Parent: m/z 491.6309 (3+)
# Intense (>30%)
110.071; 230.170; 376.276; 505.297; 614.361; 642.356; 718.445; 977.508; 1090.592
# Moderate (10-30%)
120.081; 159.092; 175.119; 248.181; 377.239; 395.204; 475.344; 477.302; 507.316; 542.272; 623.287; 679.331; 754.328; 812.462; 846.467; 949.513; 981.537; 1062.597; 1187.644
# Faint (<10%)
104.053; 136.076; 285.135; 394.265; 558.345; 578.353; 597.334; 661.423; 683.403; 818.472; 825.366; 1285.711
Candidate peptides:
- (+229.16)-FQHLGWVK(+229.16) (very high)
Calculated monoisotopic mass: 1471.8705 Da; Bonds covered: 7 of 7; Protein: Glutathione S-transferase 3, mitochondrial (MGST3, O14880); Organism: Homo sapiens; Peptide ends: one end was not made by the enzyme; Residues whose order the peaks leave open: none
Annotation: 376.276 = y1, 475.344 = y2, 661.423 = y3, 718.445 = y4, 377.239 = b1, 505.297 = b2, 642.356 = b3, 812.462 = b5, 477.302 = a2, 614.361 = a3, 110.071 = imm. H, 120.081 = imm. F, 159.092 = imm. W, 230.170 = whole tag

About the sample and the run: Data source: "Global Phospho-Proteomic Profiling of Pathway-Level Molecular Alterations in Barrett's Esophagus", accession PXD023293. The sample derives from Homo sapiens. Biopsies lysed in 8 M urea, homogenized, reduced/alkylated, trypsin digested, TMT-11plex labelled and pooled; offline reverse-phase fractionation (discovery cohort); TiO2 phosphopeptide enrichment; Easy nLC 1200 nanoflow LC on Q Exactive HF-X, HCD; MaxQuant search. Enzyme used for proteolysis: trypsin. Data acquired on Q Exactive HF-X. Note that fragments of known charge are reported as if singly charged.